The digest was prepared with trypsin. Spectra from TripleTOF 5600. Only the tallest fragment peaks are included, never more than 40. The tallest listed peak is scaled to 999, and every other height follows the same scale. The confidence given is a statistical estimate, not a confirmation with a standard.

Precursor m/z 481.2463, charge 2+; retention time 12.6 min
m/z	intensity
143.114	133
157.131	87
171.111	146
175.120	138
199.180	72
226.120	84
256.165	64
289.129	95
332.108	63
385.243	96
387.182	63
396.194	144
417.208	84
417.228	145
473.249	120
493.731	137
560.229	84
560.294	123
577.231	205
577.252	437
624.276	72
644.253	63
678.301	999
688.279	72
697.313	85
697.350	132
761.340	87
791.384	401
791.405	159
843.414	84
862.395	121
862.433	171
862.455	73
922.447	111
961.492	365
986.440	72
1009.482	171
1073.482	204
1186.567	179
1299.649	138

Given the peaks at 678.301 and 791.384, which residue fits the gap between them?
Difference 113.083, in line with leucine or isoleucine (L/I) (residue mass 113.084).

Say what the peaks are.
y1	175.12
y4	417.23
y5	577.25
y5²⁺	289.13
y6	678.30
y7	791.38
y7²⁺	396.19
y8	862.43
b2	171.11
b4	385.24
y5-NH3	560.23
prec	961.49

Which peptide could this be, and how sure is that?
VALTC[Carbamidomethyl]GNAR
Chance of being right: 99%